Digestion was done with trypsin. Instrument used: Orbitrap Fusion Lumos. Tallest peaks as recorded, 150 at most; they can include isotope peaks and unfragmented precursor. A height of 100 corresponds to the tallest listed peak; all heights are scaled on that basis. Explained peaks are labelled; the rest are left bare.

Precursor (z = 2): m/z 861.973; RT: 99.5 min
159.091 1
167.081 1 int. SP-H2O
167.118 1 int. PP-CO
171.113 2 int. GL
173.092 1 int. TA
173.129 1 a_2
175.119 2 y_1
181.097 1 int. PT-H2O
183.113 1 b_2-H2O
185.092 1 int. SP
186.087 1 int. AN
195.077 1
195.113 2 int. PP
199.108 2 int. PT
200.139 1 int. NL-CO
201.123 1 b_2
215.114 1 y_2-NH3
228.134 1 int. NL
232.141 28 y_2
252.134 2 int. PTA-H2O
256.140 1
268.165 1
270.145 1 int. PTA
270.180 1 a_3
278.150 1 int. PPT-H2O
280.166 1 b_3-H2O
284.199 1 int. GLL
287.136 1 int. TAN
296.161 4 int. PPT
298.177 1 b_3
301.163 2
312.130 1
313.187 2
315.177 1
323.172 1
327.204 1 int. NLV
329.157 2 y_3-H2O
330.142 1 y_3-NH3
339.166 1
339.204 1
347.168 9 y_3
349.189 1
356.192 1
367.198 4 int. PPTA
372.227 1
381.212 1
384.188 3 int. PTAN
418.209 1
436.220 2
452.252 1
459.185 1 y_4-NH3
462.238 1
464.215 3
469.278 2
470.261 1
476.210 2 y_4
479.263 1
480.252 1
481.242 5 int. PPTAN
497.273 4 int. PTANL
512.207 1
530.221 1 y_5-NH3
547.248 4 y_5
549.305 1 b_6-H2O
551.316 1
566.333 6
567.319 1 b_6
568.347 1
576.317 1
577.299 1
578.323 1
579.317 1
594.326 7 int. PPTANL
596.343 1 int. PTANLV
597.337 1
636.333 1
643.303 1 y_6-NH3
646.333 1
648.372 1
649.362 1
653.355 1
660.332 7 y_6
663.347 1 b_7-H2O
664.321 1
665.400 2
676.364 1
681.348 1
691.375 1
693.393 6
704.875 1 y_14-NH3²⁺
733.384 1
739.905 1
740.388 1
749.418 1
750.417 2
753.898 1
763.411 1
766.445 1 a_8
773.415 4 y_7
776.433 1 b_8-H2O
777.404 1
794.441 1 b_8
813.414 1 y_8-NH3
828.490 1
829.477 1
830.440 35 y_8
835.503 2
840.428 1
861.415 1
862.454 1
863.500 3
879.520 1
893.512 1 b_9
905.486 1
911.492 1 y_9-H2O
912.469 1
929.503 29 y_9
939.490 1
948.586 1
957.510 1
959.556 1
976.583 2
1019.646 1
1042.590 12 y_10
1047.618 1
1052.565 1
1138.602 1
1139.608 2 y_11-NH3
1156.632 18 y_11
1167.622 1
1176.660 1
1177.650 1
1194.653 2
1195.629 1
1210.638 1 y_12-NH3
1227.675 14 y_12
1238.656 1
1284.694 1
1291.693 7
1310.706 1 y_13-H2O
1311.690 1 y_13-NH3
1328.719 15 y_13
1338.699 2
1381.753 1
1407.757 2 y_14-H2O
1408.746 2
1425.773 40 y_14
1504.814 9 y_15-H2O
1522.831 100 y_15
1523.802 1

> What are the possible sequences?
LSPPTANLVGLLAEN[Deamidated]GR 99%